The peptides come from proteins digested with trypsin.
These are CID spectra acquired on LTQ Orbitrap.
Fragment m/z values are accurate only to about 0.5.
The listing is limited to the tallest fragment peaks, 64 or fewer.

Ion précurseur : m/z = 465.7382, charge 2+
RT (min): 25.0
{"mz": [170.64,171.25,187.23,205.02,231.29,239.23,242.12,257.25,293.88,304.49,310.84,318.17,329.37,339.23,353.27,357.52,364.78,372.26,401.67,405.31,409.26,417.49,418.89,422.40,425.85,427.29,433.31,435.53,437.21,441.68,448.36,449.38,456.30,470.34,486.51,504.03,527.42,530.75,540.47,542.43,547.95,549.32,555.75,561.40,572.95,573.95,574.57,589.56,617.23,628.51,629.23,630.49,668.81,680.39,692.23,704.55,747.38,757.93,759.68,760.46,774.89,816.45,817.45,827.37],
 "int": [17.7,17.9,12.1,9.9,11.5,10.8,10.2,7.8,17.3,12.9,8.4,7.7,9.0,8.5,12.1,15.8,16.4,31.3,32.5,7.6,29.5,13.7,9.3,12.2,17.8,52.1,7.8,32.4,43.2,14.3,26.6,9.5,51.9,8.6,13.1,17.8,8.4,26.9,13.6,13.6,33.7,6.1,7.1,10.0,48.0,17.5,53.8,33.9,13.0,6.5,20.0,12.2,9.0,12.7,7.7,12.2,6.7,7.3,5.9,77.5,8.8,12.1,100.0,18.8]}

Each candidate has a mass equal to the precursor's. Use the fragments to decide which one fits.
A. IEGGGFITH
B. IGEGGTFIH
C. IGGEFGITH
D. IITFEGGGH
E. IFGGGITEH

C. Matching the b and y ions to the spectrum gives 6 for A, 6 for B, 10 for C, 4 for D and 3 for E.

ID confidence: very strong
Identified fragments: 257.25 [y2]; 427.29 [y4]; 574.57 [y5]; 760.46 [y7]; 817.45 [y8]; 171.25 [b2]; 561.40 [b6]; 339.23 [b4-H2O]; 747.38 [a8]; 409.26 [y8^2 or y4-H2O]; 456.30 [precursor-H2O^2]